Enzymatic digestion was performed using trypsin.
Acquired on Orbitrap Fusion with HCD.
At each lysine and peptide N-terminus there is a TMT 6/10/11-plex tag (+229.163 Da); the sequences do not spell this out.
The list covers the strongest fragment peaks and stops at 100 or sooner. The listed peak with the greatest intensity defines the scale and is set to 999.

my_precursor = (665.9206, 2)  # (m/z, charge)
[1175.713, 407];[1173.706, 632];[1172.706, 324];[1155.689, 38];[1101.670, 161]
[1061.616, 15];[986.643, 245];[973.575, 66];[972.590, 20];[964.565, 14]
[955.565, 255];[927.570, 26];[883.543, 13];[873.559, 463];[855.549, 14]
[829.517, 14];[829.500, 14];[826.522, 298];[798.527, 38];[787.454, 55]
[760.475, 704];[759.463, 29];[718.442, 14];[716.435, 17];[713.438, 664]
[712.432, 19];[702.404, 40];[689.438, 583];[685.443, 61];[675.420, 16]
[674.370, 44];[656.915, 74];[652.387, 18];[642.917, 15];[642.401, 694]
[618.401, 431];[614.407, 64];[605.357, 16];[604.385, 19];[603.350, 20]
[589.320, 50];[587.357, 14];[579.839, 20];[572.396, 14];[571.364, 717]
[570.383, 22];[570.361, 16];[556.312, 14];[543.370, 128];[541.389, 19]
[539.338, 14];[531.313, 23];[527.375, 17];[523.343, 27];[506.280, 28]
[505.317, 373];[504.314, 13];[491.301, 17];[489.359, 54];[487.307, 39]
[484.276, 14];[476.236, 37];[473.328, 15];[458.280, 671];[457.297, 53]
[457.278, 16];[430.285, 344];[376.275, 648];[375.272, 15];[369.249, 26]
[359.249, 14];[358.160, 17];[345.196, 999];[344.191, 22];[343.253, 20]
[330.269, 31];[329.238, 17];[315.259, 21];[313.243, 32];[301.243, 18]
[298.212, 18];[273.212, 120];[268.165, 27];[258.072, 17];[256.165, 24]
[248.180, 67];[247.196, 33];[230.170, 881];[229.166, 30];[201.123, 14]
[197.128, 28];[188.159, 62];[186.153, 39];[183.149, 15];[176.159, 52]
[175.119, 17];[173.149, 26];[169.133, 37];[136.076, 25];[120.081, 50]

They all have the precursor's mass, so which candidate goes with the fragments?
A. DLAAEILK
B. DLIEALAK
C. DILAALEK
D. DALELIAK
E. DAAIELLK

Answer: C (DILAALEK).

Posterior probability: 0.99
Peaks accounted for:
mz,ion
376.275,y(1)
505.317,y(2)
618.401,y(3)
689.438,y(4)
760.475,y(5)
873.559,y(6)
986.643,y(7)
345.196,b(1)
458.280,b(2)
571.364,b(3)
642.401,b(4)
713.438,b(5)
826.522,b(6)
955.565,b(7)
359.249,y(1)-17
487.307,y(2)-18
855.549,y(6)-18
430.285,a(2)
543.370,a(3)
614.407,a(4)
685.443,a(5)
798.527,a(6)
927.570,a(7)
656.915,prec-18^2
256.165,LAA internal
298.212,ILA internal
369.249,ILAA internal
230.170,cleaved tag